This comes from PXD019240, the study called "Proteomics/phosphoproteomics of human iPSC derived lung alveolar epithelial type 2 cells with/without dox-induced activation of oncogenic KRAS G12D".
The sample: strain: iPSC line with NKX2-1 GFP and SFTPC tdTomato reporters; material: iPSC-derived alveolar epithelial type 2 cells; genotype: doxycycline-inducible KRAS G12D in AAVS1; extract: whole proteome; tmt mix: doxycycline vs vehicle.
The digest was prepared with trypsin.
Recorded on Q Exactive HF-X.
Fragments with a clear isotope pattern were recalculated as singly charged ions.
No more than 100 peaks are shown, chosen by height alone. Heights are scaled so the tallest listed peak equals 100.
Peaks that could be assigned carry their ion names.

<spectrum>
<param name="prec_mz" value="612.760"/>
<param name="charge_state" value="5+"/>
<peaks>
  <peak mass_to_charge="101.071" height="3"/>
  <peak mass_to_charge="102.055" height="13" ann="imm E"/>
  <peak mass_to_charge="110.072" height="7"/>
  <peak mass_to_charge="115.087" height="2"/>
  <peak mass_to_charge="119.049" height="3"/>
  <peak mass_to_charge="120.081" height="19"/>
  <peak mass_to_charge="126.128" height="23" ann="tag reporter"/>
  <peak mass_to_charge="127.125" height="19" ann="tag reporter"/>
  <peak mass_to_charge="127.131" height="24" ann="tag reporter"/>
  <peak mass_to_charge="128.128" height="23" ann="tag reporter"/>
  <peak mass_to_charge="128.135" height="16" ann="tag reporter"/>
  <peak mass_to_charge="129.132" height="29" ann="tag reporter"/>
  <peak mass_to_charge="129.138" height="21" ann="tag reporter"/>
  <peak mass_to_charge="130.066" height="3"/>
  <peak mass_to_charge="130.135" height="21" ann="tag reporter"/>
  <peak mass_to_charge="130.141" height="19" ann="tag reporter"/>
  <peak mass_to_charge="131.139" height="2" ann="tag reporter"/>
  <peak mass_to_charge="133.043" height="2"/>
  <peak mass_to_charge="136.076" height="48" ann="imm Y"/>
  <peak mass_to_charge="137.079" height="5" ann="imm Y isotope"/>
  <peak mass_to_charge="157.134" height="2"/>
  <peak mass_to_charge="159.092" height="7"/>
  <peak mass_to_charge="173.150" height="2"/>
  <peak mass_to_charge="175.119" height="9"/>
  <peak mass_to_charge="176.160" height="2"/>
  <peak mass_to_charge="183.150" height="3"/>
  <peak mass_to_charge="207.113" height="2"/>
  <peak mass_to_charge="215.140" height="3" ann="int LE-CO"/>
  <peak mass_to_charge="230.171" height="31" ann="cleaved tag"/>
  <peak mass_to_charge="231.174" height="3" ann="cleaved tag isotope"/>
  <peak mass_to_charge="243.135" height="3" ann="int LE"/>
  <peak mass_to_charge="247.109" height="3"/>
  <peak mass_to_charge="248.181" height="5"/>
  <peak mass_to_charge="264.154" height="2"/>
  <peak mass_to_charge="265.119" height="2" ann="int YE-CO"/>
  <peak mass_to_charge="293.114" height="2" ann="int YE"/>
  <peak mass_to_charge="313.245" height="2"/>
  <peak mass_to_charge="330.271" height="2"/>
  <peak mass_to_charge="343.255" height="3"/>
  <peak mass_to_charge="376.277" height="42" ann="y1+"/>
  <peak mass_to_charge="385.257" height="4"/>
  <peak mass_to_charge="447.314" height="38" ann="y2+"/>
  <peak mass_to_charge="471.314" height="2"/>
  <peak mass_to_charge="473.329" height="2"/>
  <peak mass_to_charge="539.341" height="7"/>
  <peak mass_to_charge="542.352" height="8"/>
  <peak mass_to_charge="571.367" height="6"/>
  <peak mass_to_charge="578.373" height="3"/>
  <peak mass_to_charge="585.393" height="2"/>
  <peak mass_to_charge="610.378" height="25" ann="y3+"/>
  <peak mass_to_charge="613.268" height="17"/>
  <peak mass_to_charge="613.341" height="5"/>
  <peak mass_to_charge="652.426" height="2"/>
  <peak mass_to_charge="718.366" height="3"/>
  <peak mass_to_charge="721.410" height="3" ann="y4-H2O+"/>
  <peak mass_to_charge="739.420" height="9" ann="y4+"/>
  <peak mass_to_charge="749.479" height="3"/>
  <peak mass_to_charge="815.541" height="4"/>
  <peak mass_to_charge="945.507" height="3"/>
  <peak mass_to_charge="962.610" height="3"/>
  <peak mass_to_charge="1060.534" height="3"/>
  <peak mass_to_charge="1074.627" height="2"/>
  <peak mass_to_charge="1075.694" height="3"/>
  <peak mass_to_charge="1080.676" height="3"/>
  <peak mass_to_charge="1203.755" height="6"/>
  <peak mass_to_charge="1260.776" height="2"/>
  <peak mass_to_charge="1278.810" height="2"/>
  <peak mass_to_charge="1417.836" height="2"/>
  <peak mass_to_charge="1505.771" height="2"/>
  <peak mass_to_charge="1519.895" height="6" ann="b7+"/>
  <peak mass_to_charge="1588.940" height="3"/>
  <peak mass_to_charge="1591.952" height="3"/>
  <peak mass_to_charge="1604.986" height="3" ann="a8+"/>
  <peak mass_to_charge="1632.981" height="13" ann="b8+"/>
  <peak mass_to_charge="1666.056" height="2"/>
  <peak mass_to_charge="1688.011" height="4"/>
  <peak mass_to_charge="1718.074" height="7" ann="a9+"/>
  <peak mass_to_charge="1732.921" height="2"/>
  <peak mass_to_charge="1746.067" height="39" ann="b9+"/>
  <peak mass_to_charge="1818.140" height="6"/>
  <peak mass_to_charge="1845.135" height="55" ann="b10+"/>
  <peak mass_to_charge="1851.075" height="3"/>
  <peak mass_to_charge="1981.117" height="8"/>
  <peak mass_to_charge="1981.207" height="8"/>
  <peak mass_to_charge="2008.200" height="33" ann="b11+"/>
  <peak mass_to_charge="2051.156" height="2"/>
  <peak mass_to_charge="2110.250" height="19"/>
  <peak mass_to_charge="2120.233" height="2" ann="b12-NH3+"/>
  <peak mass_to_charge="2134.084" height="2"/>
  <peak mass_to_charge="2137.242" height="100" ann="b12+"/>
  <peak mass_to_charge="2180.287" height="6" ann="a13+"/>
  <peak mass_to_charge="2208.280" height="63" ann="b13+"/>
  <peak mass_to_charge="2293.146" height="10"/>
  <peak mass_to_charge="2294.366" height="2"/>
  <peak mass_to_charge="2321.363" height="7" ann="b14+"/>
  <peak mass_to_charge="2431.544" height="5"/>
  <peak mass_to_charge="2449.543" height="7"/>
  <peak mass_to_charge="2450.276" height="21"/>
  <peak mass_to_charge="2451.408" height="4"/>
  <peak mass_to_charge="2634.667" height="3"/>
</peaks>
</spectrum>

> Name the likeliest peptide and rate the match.
(+229.16)-TSEEEK(+229.16)K(+229.16)LLVYEALEYAK(+229.16)
Assignment confidence: high, 99%

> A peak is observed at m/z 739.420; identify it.
What appears at m/z 739.420 is y4+, namely the last 4 residues (EYAK), charge 1+.

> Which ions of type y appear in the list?
y1, y2, y3 and y4.